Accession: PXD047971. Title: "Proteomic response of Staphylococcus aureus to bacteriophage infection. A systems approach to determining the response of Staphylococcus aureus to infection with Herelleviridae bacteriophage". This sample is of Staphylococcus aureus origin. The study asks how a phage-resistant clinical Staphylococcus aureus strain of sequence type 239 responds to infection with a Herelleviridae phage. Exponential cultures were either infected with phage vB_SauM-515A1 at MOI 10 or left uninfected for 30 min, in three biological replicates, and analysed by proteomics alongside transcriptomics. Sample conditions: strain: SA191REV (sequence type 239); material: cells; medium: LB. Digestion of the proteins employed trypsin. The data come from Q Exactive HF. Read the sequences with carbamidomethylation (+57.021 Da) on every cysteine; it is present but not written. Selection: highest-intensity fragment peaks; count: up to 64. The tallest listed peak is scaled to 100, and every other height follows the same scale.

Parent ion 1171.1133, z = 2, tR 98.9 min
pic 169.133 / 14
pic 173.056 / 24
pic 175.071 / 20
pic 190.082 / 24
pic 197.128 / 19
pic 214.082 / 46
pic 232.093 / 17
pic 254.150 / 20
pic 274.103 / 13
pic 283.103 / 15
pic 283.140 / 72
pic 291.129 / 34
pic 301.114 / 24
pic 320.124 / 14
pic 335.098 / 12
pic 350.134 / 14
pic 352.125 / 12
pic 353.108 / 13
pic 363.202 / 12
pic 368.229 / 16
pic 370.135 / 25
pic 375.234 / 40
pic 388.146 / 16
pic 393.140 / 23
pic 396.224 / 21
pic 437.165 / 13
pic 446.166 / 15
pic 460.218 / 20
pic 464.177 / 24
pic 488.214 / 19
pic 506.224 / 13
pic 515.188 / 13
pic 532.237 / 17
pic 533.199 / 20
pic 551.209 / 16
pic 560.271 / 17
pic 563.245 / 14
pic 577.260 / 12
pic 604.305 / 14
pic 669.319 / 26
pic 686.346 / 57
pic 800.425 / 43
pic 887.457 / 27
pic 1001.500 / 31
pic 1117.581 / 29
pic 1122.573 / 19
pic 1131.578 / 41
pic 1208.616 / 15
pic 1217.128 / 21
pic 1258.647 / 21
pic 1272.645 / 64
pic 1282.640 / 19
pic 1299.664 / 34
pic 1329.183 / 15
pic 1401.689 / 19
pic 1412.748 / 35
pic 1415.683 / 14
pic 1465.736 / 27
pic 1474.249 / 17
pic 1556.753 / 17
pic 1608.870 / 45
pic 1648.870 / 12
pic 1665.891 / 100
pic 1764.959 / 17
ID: LGGYDAVGPVLQGLNSPVNDLSR - confident
Modified residues: none
Formula: C102H165N29O34
Calculated mass: 2340.2074 Da
Error: +2.0 ppm
Intensity explained: 37%
Bond coverage: 11 of 22
Protein: Phosphate acetyltransferase (pta, P65862)
Position in protein: 286-308
Observed mass: 2340.212 Da
Identified fragments: 375.234: y3; 604.305: y5; 800.425: y7; 887.457: y8; 1001.500: y9; 1299.664: y12; 1412.748: y13; 1608.870: y15; 1665.891: y16; 1764.959: y17; 506.224: b5; 577.260: b6; 686.346: y6-NH3; 1282.640: y12-NH3; 1648.870: y16-NH3; 488.214: b5-H2O; 254.150: int. VGP; 350.134: int. YDA; 393.140: int. GGYD